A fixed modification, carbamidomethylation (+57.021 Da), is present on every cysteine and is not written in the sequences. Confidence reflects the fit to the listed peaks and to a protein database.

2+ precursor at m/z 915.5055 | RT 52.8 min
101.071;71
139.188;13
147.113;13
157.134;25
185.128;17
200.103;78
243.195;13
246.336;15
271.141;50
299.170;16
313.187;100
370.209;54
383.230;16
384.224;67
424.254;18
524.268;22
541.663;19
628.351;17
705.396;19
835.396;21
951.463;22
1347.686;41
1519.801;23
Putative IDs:
1. IAQAVISPVVQAEFTEK | 90%
Chemical formula: C83H136N20O26 | Calculated monoisotopic mass: 1828.9935 Da | Explained intensity: 63% | Measured neutral mass: 1828.996 Da | Order taken from the database: I1-A2, V5-E13, F14-E16
Peak identities:
| m/z | ion |
|---|---|
| 313.187 | b3 |
| 101.071 | imm. Q |
| 384.224 | b4 |
| 370.209 | internal AQAV |
| 271.141 | internal AQA |
| 157.134 | a2 |
| 524.268 | y4 |
| 424.254 | internal PVVQ |
| 185.128 | b2 |
| 299.170 | internal QAV |
| 383.230 | internal SPVV |
| 147.113 | y1 |

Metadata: Recorded for this sample: organism: Treponema pedis; material: cell pellet. The peptides come from proteins digested with trypsin. Acquisition instrument: Q Exactive.